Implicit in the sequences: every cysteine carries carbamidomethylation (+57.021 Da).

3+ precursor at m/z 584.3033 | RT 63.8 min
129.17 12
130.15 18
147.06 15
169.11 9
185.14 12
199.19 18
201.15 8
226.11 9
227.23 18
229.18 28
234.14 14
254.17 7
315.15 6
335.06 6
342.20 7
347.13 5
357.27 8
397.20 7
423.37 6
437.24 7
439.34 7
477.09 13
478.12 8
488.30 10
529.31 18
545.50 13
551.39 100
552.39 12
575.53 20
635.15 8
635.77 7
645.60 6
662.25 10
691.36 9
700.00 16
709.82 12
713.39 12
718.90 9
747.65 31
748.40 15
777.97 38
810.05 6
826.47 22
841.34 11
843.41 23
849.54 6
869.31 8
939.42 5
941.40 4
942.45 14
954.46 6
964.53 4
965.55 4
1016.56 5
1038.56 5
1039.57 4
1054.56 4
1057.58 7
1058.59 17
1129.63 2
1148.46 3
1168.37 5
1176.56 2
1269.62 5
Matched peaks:
147.06 → y1 +K
234.14 → y2 +S
477.09 → y4 +NE
713.39 → y6 +HV
357.27 → y6++
841.34 → y7 +Q
954.46 → y8 +L
1269.62 → y11 +TDV
635.15 → y11++
700.00 → y12++ +E
777.97 → y14++ +GV
826.47 → y15++ +P
551.39 → y15+++
254.17 → b3 +VPG
1038.56 → b10
169.11 → a2
226.11 → a3
Top candidate: VPGVETDVLQHVNESK
Confidence in the match: very strong
Lower-ranked matches: none
Modifications: none
Elemental formula: C75H123N21O27
Mass error: -0.9 ppm
Bonds covered: 11 of 15
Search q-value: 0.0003
Order not shown by the fragments: T6-V8, H11-V12, N13-E14

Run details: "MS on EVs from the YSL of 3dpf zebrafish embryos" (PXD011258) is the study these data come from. The origin of the sample is Danio rerio. Conditions of this sample: material: extracellular vesicles. Enzyme: trypsin. Spectra were recorded on LTQ Orbitrap using HCD fragmentation. Expect fragment mass errors of up to 0.5 m/z.